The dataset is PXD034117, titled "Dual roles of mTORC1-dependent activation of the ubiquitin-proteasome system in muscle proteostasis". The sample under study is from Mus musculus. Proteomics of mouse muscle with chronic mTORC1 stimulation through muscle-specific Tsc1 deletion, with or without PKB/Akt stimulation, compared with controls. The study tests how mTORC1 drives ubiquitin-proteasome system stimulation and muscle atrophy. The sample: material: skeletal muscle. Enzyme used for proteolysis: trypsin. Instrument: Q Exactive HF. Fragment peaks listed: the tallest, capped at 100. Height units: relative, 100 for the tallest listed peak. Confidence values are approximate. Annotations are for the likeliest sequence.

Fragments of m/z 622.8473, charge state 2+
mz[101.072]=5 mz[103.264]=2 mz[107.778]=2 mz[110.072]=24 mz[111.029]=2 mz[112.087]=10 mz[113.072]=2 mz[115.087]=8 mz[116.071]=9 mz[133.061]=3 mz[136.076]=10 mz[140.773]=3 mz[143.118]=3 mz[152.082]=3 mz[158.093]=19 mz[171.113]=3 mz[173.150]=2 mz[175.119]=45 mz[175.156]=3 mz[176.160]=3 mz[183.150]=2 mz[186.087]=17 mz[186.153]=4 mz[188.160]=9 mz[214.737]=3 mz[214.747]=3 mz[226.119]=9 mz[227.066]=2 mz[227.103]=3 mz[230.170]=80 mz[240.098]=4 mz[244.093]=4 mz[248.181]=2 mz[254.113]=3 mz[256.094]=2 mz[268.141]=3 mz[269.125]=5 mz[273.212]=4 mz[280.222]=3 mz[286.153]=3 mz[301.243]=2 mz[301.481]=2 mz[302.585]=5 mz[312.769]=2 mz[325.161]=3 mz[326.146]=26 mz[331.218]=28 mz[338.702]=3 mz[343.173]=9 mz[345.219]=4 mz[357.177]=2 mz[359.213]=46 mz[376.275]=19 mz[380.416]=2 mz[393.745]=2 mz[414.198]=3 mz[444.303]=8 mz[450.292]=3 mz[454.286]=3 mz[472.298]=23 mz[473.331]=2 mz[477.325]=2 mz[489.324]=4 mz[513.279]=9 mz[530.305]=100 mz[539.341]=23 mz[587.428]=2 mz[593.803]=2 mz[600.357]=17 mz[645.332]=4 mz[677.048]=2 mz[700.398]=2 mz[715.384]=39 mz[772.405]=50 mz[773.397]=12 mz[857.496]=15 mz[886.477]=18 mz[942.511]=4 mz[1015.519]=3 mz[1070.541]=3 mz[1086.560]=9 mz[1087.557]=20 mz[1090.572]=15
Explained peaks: {"y1": 175.119, "y5": 530.305, "y6": 645.332, "y7": 773.397, "y8": 886.477, "b1": 359.213, "b2": 472.298, "b3": 600.357, "b4": 715.384, "b5": 772.405, "b7": 942.511, "y1-NH3": 158.093, "y2-NH3": 286.153, "y3-NH3": 343.173, "y5-NH3": 513.279, "b2-H2O": 454.286, "a1": 331.218, "a2": 444.303, "GI-CO internal": 143.118, "GI internal": 171.113, "GQ internal": 186.087, "QD internal": 244.093, "LQD internal": 357.177, "LQDG internal": 414.198, "Imm-Q": 101.072, "Imm-R-NH3": 112.087, "intact tag": 230.170}
Peptide candidates:
  (+229.16)-ELQDGIGQR | 99%
PTMs: a TMT 6/10/11-plex tag on the N-terminus | Calculated monoisotopic mass: 1243.6724 Da | Error: +6.2 ppm | Matched intensity: 64% | Protein match: Dystrophin (Dmd, P11531) | Protein positions: 2149-2157 | Observed mass: 1243.680 Da | Order not fixed by the main ion series: I6-G7